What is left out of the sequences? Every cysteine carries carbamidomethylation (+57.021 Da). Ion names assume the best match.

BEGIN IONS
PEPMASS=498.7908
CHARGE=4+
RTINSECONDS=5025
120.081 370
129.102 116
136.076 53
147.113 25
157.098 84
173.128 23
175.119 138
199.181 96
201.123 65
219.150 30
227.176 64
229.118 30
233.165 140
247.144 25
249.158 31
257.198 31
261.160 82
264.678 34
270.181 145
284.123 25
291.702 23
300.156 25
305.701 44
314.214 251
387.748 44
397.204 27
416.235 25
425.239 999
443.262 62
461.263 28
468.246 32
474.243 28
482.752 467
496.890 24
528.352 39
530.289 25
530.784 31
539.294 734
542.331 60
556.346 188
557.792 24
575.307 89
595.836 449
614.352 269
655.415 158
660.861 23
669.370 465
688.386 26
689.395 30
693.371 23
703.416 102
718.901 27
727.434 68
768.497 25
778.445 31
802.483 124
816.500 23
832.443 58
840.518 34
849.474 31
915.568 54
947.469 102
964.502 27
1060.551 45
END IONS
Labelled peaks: none made
Interpretation: unidentified
Observed mass: 1991.134 Da

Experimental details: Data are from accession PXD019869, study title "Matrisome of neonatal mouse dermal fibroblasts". Sample origin: Mus musculus. Conditions of this sample: material: extracellular matrix deposited by neonatal dermal fibroblasts; genotype: wild type; extract: decellularized matrix, urea solubilized, deglycosylated, Lys-C/trypsin digest. Peptides were produced with trypsin as the protease. Spectra from LTQ Orbitrap Velos.